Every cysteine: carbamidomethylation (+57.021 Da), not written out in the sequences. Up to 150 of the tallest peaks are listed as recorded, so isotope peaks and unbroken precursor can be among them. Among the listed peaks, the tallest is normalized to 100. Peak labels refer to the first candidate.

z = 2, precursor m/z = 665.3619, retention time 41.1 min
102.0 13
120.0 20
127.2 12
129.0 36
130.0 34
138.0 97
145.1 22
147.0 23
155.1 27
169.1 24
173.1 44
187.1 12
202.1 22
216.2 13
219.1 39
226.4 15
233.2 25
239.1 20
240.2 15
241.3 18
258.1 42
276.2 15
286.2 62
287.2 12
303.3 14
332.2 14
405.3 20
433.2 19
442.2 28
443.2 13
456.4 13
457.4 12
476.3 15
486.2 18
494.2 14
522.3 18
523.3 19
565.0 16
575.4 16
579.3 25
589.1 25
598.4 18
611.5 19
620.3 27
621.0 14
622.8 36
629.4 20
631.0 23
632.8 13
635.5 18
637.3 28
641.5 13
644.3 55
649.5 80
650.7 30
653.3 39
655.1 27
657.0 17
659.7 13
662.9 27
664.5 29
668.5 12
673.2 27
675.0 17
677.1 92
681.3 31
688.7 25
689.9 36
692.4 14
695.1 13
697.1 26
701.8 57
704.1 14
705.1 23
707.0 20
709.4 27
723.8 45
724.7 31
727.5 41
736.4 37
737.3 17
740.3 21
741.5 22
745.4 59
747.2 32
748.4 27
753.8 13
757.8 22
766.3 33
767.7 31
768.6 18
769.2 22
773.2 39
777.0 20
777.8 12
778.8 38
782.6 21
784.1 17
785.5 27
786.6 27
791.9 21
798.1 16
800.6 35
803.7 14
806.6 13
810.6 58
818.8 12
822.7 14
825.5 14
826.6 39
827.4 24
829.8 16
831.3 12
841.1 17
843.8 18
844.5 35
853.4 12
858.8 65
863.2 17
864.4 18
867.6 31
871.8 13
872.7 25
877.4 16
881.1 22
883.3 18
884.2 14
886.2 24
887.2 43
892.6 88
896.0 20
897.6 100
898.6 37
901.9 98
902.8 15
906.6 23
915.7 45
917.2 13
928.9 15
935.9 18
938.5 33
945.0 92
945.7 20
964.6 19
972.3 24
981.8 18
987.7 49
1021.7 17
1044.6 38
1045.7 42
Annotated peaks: y6 598.4, y7 +E 727.5, y8 +V 826.6, y9 +A 897.6, y10 +F 1044.6, b2 +TA 173.1, b3 +L 286.2, y2-H2O 216.2, b2-H2O 155.1, a4 405.3, y8 13C 827.4, y9 13C 898.6
Top hit: TALFAVEGVHASK - 0.99
Modified residues: none
Formula: C60H96N16O18
Error: +0.3 ppm
Bonds covered: 6 of 12
Protein: Uncharacterized protein (TGME49_266080, S8EZ69)
Position in protein: 363-375
Measured neutral mass: 1328.709 Da
Order not shown by the fragments: T1-A2, G8-K13

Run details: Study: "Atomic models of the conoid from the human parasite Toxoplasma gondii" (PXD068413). The sample is from Toxoplasma gondii. Cleaved with trypsin. MS/MS acquired on Orbitrap Eclipse. Fragment tolerance: 0.5 m/z.